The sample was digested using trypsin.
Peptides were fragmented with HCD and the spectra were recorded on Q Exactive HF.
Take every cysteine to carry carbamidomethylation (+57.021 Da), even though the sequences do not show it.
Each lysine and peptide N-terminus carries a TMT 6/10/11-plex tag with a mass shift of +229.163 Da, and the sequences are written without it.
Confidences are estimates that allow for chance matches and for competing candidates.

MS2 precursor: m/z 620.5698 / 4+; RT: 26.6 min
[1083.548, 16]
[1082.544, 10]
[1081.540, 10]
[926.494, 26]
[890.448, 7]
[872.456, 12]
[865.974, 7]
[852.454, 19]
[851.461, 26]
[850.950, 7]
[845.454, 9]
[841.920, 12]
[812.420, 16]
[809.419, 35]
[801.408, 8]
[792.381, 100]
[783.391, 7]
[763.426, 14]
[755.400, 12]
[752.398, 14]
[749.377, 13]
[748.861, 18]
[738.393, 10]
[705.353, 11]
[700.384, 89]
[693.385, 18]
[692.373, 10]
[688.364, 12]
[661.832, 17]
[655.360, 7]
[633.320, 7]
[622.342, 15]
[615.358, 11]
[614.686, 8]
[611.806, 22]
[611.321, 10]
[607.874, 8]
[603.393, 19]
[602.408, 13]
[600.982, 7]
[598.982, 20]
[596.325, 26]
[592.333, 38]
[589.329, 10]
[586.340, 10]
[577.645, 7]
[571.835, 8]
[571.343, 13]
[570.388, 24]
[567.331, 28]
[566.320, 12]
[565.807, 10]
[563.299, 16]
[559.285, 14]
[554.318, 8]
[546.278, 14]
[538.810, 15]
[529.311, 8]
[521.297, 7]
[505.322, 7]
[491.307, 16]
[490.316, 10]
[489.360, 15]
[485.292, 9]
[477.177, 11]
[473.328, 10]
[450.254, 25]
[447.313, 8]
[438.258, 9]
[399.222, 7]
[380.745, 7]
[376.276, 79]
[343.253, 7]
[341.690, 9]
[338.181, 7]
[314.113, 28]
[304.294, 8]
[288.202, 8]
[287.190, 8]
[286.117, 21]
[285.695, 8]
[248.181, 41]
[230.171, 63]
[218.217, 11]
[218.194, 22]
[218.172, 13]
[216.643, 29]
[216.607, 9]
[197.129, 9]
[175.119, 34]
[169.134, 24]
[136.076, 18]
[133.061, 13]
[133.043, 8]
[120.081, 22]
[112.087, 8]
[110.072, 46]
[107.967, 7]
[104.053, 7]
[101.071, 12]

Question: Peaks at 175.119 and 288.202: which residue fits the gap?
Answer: The peaks are 113.083 apart, matching leucine or isoleucine (L/I) with residue mass 113.084.

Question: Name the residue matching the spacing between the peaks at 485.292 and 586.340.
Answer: The match is threonine (T): gap 101.048, residue mass 101.048.

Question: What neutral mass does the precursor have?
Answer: Applying (m/z − 1.00728) × 4 yields 2478.250 Da.

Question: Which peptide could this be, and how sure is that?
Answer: SPATNPVSSSGGMSDDDKIR (0.99)

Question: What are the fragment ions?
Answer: 104.053 [immonium M], 112.087 [immonium R-NH3], 175.119 [y1], 230.171 [cleaved tag], 288.202 [y2], 380.745 [y4^2+], 438.258 [y5^2+], 485.292 [b3], 586.340 [b4], 633.320 [y9^2+], 661.832 [y10^2+], 700.384 [b5], 705.353 [y11^2+], 748.861 [y12^2+], 792.381 [y13^2+], 841.920 [y14^2+], 890.448 [y15^2+]

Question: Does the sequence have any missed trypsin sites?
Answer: 1 altogether: after K18.

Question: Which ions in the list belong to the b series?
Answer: b3, b4 and b5.

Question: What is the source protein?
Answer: Conserved oligomeric Golgi complex subunit 2 (Cog2, A6KJ08), residues 665 to 684 (shared; other genes: 1).